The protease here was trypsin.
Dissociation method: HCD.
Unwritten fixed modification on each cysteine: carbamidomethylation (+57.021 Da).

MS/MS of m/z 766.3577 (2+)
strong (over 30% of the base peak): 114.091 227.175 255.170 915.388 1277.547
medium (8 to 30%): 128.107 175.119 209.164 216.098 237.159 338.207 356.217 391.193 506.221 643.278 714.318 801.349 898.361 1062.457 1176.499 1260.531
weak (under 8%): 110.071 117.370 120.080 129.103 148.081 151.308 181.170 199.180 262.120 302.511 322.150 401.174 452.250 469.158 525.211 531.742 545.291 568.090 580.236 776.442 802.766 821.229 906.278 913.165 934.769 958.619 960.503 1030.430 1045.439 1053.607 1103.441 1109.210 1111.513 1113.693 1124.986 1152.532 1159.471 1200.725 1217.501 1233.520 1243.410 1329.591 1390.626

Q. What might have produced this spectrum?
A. [Acetyl]-VITNFNSAHDTDR
ID confidence: 0.99
Could also be: n/a

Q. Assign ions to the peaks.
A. 114.091 -> a1 | 227.175 -> a2 | 1277.547 -> y11 | 915.388 -> y8 | 255.170 -> b2 | 175.119 -> y1 | 1176.499 -> y10 | 1062.457 -> y9 | 391.193 -> y3 | 801.349 -> y7 | 1260.531 -> y11-17 | 714.318 -> y6 | 643.278 -> y5 | 216.098 -> TN internal | 506.221 -> y4 | 338.207 -> b3-18 | 356.217 -> b3 | 898.361 -> y8-17 | 237.159 -> b2-18 | 1159.471 -> y10-17 | 452.250 -> b4-18 | 120.080 -> Imm-F | 1390.626 -> y12 | 110.071 -> Imm-H | 1045.439 -> y9-17 | 262.120 -> NF internal | 580.236 -> y10-17^2 | 401.174 -> y7^2

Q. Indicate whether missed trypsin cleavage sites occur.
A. None present.

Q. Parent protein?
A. Protein-glutamine gamma-glutamyltransferase E (TGM3, Q08188), residues 293 to 305.